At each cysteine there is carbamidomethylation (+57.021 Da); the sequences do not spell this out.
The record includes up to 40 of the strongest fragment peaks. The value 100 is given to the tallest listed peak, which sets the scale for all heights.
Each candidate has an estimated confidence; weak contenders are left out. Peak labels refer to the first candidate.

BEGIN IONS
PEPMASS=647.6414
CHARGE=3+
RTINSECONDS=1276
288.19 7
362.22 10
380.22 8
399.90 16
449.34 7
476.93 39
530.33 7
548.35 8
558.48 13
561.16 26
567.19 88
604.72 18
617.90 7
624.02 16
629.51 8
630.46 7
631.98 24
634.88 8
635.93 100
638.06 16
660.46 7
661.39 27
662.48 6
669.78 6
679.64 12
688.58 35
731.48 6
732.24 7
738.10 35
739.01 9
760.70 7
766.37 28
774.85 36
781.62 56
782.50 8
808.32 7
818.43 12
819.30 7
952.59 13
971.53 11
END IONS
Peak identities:
m/z 661.39: y6
m/z 399.90: y7^2
m/z 952.59: y9
m/z 476.93: y9^2
m/z 558.48: y10^2
m/z 624.02: y11^2
m/z 688.58: y12^2
m/z 738.10: y13^2
m/z 781.62: y14^2
m/z 567.19: y15^3
m/z 380.22: b3
m/z 669.78: b12^2
m/z 530.33: y4-17
m/z 362.22: b3-18
m/z 449.34: b4-18
m/z 548.35: b5-18
m/z 808.32: b7-18
m/z 971.53: b8-18
m/z 631.98: b11-18^2
m/z 660.46: b12-18^2
m/z 604.72: y16^3 or y5
m/z 662.48: y6 isotope
Call: ELHSVEMYPGHGGVICR
Confidence in the match: 0.99
Other contenders: none in contention
Mods: only the fixed ones | Intensity explained: 59% | Protein match: 50S ribosomal protein L2, putative (Tb05.27M3.500, Q57Z57) | Position in protein: 253-269 | Order taken from the database: E1-L2, P9-G10, G13-R17

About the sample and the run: Taxon: Trypanosoma brucei brucei TREU927. The enzyme used for digestion was trypsin. Instrument: LTQ Orbitrap Elite. The fragment scans are low resolution (about ±0.5 m/z).